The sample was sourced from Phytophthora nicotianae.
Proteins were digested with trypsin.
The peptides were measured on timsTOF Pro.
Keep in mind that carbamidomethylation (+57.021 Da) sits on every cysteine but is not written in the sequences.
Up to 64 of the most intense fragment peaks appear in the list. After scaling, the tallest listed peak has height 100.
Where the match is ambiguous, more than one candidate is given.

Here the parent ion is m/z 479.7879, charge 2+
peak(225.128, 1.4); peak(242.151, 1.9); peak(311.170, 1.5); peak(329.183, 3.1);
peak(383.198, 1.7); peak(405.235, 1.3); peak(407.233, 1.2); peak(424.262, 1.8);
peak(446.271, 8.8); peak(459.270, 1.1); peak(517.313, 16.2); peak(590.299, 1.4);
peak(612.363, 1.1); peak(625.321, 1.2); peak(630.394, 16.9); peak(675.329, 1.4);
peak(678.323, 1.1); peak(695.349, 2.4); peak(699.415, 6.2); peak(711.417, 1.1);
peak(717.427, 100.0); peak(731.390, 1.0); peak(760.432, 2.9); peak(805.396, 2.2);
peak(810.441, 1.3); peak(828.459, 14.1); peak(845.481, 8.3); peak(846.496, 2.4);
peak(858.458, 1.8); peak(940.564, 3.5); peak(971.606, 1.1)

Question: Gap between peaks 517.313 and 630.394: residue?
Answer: Delta = 113.081; match: leucine or isoleucine (L/I) (residue mass 113.084).

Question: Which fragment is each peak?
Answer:
446.271  y4
517.313  y5
630.394  y6
717.427  y7
845.481  y8
242.151  b2
329.183  b3
699.415  y7-H2O
828.459  y8-NH3
311.170  b3-H2O
424.262  b4-H2O

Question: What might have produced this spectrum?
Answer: LQSLATIGR
Est. probability: 99%

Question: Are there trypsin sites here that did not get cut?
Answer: None were missed.